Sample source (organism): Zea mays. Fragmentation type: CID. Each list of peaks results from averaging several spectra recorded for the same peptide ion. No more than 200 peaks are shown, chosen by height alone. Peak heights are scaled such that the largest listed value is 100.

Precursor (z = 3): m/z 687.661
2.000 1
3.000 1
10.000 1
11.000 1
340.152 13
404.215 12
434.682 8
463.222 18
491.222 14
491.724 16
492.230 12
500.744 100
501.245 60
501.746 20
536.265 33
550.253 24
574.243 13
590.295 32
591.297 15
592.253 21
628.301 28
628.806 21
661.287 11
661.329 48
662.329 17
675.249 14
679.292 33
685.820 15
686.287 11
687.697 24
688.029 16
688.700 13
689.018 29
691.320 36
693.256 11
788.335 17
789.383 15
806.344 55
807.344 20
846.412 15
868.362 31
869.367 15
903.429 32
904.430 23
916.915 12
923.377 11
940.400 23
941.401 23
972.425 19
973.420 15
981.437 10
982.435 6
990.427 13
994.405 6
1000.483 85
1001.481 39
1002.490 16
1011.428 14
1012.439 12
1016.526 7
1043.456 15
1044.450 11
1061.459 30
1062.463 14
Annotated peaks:
404.215: y4+
590.295: y5+ +W
661.329: y6+ +A
789.383: y7+ +Q
846.412: y8+ +G
1000.483: y10+ +PG
500.744: y10++
536.265: y11++ +A
628.301: y13++ +PS
685.820: y14++ +D
916.915: y18++
463.222: b4+
592.253: b5+ +E
691.320: b6+ +V
806.344: b7+ +D
990.427: b9+ +PS
1061.459: b10+ +A
574.243: b5-H2O+
788.335: b7-H2O+
972.425: b9-H2O+
1043.456: b10-H2O+
340.152: internal PGGQ
501.245: y10++ M+1
501.746: y10++ M+2
591.297: y5+ M+1
628.806: y13++ M+1
662.329: y6+ M+1
807.344: b7+ M+1
973.420: b9-H2O+ M+1
1001.481: y10+ M+1
1002.490: y10+ M+2
1044.450: b10-H2O+ M+1
1062.463: b10+ M+1
Proposed peptides:
  IDFSEVDPSAPGGQAWGTAR 0.99
Modified residues: none
Formula: C90H133N25O31
Monoisotopic mass: 2059.9599 Da
Matched intensity: 66%
Cleavages seen: 12 of 19
Order not shown by the fragments: I1-D2, F3-S4, P8-S9, P11-G12, G17-R20